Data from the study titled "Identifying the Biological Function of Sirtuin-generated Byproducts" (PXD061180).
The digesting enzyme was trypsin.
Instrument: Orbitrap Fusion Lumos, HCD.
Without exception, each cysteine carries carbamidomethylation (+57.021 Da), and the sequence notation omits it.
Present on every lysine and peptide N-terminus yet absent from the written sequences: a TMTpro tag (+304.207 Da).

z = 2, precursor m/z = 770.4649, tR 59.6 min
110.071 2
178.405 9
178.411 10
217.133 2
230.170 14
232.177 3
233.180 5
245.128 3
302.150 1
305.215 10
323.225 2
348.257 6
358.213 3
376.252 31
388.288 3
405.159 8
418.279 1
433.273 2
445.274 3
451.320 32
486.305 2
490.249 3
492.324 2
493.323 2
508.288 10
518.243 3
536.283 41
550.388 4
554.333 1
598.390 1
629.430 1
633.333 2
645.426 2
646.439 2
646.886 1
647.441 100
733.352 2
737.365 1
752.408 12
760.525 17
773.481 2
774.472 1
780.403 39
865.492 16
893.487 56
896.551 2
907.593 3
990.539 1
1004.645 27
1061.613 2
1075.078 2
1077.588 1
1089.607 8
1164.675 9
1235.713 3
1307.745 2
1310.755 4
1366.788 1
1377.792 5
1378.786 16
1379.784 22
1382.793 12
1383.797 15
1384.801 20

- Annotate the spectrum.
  {"y1": 451.320, "y2": 550.388, "y3": 647.441, "y4": 760.525, "y5": 907.593, "y6": 1004.645, "y7": 1164.675, "b1": 376.252, "b2": 536.283, "b3": 633.333, "b4": 780.403, "b5": 893.487, "b6": 990.539, "b7": 1089.607, "y3-H2O": 629.430, "a1": 348.257, "a2": 508.288, "a4": 752.408, "a5": 865.492, "a7": 1061.613, "internal PF-CO": 217.133, "internal PF": 245.128, "internal PFL": 358.213, "internal CPF": 405.159, "internal CPFL": 518.243, "internal PFLPV": 554.333, "cleaved tag": 305.215}

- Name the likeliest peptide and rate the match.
  - ACPFLPVK, probability 99%

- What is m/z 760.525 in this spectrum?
  The signal at m/z 760.525 corresponds to y4, namely the last 4 residues (LPVK), charge 1+.

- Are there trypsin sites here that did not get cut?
  The peptide contains none.

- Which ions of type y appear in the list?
  y1, y2, y3, y4, y5, y6 and y7.

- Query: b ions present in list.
  b1, b2, b3, b4, b5, b6 and b7.